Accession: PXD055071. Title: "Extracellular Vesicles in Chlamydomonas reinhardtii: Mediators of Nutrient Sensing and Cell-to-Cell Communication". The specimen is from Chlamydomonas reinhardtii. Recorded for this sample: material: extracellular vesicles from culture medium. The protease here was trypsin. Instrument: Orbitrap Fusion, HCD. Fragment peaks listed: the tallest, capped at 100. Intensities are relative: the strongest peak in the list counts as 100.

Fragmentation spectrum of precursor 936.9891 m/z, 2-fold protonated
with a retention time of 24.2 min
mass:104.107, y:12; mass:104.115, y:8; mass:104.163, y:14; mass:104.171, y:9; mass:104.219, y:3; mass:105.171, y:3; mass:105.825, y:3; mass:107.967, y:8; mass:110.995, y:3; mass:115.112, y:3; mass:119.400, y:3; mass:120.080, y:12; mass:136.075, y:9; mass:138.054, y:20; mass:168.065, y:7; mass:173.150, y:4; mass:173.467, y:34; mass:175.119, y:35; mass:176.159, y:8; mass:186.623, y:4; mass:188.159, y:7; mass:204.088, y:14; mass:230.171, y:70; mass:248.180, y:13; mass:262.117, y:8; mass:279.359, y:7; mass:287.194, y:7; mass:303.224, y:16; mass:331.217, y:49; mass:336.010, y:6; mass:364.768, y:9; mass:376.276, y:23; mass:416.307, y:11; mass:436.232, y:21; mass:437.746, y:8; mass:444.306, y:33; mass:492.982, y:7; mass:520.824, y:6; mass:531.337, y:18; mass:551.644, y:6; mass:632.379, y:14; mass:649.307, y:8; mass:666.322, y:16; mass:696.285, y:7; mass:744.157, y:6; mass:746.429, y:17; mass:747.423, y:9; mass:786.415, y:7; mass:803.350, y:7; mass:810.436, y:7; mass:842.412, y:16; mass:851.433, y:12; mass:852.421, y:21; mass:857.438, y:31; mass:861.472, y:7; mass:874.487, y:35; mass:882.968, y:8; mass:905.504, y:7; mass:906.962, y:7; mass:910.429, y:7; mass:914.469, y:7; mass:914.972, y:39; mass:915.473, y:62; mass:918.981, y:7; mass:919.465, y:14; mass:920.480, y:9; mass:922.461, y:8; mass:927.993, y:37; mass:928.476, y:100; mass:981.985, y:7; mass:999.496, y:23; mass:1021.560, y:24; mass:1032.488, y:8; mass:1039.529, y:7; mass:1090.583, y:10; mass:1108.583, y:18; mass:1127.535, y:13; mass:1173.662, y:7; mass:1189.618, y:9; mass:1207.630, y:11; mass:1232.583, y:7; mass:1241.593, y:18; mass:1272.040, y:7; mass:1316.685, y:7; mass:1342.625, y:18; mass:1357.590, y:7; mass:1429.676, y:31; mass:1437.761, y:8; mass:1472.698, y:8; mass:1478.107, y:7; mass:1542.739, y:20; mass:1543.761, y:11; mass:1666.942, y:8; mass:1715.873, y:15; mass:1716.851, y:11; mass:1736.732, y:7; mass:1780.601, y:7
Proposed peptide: (tmt)-TLSTNQFSVTENFR (confident, 99%)
PTMs: a TMT 6/10/11-plex tag on the N-terminus
Molecular formula: C79[13C]4H130N21[15N]O27
Calculated monoisotopic mass: 1871.9580 Da
Precursor error: +3.0 ppm
Bond coverage: 11 of 13
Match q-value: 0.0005
From protein: Endoplasmic reticulum-Golgi intermediate compartment protein 3 (CHLRE_13g579850v5, A0A2K3D097)
Residues: 338-351
Taxon: Chlamydomonas reinhardtii
Residues whose order the peaks leave open: T10-E11, N12-F13
Fragment assignments:
120.080	imm. F
175.119	y1
230.171	tag ion
262.117	internal-NF
303.224	a1
331.217	b1
416.307	a2
436.232	y3
444.306	b2
531.337	b3
632.379	b4
666.322	y5
746.429	b5
852.421	y7
874.487	b6
927.993	precursor-H2O^2
928.476	precursor-NH3^2
999.496	y8
1021.560	b7
1090.583	b8-H2O
1108.583	b8
1127.535	y9
1189.618	b9-H2O
1207.630	b9
1241.593	y10
1342.625	y11
1429.676	y12
1437.761	b11
1542.739	y13